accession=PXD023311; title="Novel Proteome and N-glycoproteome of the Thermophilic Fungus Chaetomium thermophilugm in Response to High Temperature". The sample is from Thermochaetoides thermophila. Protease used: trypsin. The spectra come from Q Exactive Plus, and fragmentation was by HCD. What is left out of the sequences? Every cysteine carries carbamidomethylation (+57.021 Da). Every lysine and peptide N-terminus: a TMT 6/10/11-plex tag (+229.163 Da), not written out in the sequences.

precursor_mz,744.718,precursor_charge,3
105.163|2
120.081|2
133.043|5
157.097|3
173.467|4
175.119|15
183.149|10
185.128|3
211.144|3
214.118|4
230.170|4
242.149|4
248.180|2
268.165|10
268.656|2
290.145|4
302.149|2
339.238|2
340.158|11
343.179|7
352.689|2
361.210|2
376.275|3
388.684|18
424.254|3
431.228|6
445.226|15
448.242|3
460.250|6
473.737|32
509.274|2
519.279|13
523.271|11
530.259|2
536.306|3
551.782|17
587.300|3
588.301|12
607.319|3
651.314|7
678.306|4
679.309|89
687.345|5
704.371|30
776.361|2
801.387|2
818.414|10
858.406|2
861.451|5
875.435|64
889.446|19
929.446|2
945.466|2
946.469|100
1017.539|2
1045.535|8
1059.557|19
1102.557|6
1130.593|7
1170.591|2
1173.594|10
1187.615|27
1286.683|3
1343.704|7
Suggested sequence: MSACPLGVGALAGNPFGIDR
Confidence: almost certain, 99%
Other possibilities: none
Modifications: only the fixed ones
Molecular formula: C94[13C]4H159N26[15N]O28S2
Theoretical neutral mass: 2231.1394 Da
Backbone bonds with an ion: 18 of 19
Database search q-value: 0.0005
Peak assignments: 946.469: b7+, 679.309: b4+, 875.435: y8+, 473.737: y9++, 704.371: y6+, 1187.615: y12+, 889.446: b6+, 1059.557: y10+, 175.119: y1+, 519.279: b3+, 340.158: internal AGNP, 268.165: internal PLG, 818.414: y7+, 183.149: internal PL-CO, 1173.594: b10+, 1045.535: b8+, 651.314: a4+, 1343.704: y14+, 1130.593: y11+, 1102.557: b9+, 460.250: y4+, 687.345: y6-NH3+, 861.451: a6+, 133.043: immonium C(cam), 290.145: y2+, 214.118: internal GVG, 230.170: tag ion, 242.149: internal GAL, 157.097: internal GV, 607.319: y5+, 1286.683: b11+, 424.254: internal PLGVG, 211.144: internal PL, 448.242: b2+, 185.128: internal AL, 302.149: internal PFG, 530.259: internal PFGID, 801.387: y7-NH3+, 1017.539: a8+, 776.361: b5+, 352.689: y6++, 929.446: y9-NH3+, 361.210: b1+, 858.406: y8-NH3+, 120.081: immonium F, 1170.591: y12-NH3+